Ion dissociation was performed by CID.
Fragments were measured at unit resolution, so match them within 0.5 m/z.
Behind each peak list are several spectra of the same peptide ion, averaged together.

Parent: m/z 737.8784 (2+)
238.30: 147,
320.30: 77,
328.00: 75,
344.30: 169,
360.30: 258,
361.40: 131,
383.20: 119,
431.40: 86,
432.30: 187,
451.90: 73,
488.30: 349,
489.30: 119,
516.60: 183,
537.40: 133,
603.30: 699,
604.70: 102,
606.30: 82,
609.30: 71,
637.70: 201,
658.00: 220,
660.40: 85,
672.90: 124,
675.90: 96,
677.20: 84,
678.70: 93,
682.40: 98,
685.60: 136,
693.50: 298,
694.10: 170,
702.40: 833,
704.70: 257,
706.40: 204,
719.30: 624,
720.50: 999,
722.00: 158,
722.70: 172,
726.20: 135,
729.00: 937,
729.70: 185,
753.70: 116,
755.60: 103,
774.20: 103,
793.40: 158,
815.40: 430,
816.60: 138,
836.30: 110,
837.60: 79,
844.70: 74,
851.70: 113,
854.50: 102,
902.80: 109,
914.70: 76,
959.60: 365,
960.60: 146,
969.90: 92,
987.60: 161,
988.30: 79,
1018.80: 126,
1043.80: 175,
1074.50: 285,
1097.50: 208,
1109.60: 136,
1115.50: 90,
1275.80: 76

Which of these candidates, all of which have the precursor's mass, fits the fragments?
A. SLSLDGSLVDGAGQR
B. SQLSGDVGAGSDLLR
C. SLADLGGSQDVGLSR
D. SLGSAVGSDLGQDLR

Final answer: A, SLSLDGSLVDGAGQR. How many b and y ions match? 17 for A, 7 for B, 7 for C and 7 for D.

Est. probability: 0.99
Peaks accounted for: 360.30 [y3], 383.20 [b4-H2O], 431.40 [y4], 451.90 [y9²⁺], 488.30 [y5], 489.30 [y5 M+1], 603.30 [y6], 660.40 [b7], 702.40 [y7], 729.00 [precursor-H2O²⁺], 815.40 [y8], 816.60 [y8 M+1], 844.70 [a9], 854.50 [b9-H2O], 959.60 [y10], 960.60 [y10 M+1], 987.60 [b10], 1074.50 [y11], 1097.50 [b12-H2O], 1115.50 [b12]